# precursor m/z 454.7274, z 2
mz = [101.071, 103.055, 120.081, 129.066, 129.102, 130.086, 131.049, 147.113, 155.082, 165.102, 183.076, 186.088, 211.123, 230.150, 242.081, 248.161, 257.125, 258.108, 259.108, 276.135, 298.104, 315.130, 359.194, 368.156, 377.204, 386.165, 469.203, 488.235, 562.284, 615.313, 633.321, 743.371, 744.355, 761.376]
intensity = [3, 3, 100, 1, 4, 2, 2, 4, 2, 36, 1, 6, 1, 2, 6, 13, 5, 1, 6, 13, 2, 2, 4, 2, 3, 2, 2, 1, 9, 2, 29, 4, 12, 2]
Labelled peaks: 147.113: y1 +K | 248.161: y2 +T | 377.204: y3 +E | 562.284: y5 +GQ | 633.321: y6 +A | 761.376: y7 +Q | 276.135: b2 +FQ | 129.102: y1-H2O | 130.086: y1-NH3 | 230.150: y2-H2O | 359.194: y3-H2O | 488.235: y4-NH3 | 615.313: y6-H2O | 743.371: y7-H2O | 744.355: y7-NH3 | 259.108: b2-NH3 | 129.066: int(AG) | 186.088: int(GQ) | 257.125: int(QAG) | 258.108: int(QE) | 315.130: int(GQE) | 386.165: int(AGQE) | 101.071: imm. Q | 120.081: imm. F
Shortlist:
1. FQAGQETK, 0.99
Mods: none | Chemical formula: C39H61N11O14 | Monoisotopic mass: 907.4399 Da | Mass error: +0.3 ppm | Protein's organism: Bacillus subtilis

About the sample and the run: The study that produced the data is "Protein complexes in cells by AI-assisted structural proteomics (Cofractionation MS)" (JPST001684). Organism of origin: Bacillus subtilis subsp. subtilis str. 168. Experimental condition: strain: 168. Proteins were digested with trypsin. Tandem mass spectra were obtained on Q Exactive.